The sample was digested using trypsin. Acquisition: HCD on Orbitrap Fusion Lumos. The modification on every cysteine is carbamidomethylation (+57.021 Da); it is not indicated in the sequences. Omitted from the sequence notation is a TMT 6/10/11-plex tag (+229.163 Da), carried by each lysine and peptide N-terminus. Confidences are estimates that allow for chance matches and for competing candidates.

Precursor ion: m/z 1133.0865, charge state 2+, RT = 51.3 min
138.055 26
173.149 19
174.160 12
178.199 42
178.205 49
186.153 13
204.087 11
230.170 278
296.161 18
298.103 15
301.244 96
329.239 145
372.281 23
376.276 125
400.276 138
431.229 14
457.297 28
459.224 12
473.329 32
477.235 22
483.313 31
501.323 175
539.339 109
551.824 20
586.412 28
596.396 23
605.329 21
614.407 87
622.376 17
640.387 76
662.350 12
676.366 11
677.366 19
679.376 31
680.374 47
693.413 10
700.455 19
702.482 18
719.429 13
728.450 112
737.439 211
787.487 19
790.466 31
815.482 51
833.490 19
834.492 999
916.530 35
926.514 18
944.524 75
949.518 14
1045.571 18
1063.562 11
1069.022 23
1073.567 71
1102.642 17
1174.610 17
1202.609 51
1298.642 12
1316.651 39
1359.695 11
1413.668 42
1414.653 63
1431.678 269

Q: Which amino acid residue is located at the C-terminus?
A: Residue: lysine (K).

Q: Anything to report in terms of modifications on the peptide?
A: No, none.

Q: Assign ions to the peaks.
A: 376.276 y1 +K, 539.339 y2 +Y, 640.387 y3 +T, 737.439 y4 +P, 834.492 y5 +P, 949.518 y6 +D, 1063.562 y7 +N, 329.239 b1 +V, 400.276 b2 +A, 501.323 b3 +T, 614.407 b4 +L, 728.450 b5 +N, 815.482 b6 +S, 944.524 b7 +E, 1073.567 b8 +E, 1202.609 b9 +E, 1316.651 b10 +N, 1431.678 b11 +D, 622.376 y3-H2O, 719.429 y4-H2O, 483.313 b3-H2O, 596.396 b4-H2O, 926.514 b7-H2O, 1298.642 b10-H2O, 1413.668 b11-H2O, 1414.653 b11-NH3, 301.244 a1, 372.281 a2, 473.329 a3, 586.412 a4, 700.455 a5, 787.487 a6, 916.530 a7, 1045.571 a8, 1174.610 a9, 296.161 internal PPT, 459.224 internal PPTY, 230.170 tag ion

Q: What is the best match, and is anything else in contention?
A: VATLNSEEENDPPTYK
Match probability: 0.99